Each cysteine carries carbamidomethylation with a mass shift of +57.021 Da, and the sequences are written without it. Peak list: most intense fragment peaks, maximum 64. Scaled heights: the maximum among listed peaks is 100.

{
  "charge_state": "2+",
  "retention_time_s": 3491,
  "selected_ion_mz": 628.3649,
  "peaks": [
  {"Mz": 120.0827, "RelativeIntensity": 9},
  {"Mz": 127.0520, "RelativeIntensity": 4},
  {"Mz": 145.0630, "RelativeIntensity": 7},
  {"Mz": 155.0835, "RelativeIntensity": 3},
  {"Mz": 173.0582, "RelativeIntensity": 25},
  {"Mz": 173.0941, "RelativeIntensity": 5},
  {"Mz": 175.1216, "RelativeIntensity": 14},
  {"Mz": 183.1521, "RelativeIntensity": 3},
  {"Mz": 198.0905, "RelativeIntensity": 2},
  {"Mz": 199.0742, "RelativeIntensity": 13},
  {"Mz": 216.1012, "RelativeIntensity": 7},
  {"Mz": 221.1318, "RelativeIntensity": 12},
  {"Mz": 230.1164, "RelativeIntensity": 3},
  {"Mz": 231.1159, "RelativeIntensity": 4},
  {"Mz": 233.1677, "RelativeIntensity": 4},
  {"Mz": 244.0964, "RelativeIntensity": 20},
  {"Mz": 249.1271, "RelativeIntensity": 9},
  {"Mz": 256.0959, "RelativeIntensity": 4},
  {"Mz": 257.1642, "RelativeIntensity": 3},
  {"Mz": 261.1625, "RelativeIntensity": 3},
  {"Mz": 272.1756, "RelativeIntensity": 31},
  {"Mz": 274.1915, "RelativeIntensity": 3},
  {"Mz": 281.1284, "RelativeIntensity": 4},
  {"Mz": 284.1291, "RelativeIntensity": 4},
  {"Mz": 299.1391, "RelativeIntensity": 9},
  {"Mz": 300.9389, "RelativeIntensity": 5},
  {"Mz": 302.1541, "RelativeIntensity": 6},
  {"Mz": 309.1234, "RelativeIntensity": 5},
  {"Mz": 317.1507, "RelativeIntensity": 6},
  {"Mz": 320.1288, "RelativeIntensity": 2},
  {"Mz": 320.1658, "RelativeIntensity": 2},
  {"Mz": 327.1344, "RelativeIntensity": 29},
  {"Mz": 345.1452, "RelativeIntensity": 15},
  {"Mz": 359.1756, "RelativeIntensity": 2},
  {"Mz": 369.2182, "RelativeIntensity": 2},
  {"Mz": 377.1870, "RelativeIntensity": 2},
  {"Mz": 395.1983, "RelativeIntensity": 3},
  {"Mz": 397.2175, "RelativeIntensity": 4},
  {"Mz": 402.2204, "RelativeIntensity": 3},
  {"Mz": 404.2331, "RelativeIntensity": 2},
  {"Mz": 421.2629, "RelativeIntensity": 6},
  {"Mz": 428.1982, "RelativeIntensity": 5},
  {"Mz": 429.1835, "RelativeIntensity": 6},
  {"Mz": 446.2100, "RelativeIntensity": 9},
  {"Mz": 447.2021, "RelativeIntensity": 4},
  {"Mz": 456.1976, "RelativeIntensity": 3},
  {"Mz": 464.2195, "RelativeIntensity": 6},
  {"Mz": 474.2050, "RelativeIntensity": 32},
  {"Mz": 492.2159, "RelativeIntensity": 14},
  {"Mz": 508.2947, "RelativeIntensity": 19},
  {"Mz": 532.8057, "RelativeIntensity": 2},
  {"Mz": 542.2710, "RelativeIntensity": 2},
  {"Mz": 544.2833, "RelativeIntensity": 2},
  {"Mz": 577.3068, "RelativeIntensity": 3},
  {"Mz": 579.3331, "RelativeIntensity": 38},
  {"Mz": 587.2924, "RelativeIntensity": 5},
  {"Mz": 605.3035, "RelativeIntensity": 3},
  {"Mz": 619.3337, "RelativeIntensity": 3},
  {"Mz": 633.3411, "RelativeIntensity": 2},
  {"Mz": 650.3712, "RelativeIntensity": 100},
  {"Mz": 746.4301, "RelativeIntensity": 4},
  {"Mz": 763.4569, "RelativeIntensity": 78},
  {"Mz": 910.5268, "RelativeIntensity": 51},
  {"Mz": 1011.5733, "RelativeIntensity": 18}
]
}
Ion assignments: no assignments
Interpretation: unidentified

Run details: Experimental condition: material: bacterial cells; medium: meat simulation medium; time: exponential growth phase. Peptides were generated by digestion with trypsin. How were the spectra acquired? On Q Exactive HF-X, using HCD.